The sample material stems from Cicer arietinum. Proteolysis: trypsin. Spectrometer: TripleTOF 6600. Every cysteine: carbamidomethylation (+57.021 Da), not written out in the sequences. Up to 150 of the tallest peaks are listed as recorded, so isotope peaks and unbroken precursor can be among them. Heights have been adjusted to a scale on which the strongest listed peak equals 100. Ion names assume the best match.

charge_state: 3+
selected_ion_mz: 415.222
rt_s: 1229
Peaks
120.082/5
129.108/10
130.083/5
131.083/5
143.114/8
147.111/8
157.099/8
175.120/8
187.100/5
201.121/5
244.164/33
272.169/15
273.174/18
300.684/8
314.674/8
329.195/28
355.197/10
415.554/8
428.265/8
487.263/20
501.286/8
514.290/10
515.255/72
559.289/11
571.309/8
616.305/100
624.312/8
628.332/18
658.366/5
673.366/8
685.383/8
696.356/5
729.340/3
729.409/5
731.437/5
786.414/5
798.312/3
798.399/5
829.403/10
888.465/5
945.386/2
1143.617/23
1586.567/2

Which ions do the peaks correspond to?
147.111 [y1] | 244.164 [y2] | 559.289 [y4] | 616.305 [y5] | 515.255 [b4] | 628.332 [b5] | 314.674 [b5 2+] | 130.083 [y1-NH3] | 355.197 [y3-H2O] | 487.263 [a4]

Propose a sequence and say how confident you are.
TRQEIGWEPK (strong)

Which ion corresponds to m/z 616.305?
The signal at m/z 616.305 is annotated y5: the last 5 residues (GWEPK), charge 1+.

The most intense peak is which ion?
m/z 616.305 is labelled y5, which refers to the last 5 residues (GWEPK), charge 1+.

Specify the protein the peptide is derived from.
Uncharacterized protein LOC101497645 isoform X1 (LOC101497645, A0A1S2XC91), residues 293 to 302.

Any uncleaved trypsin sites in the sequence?
Yes: after R2 (1 in all).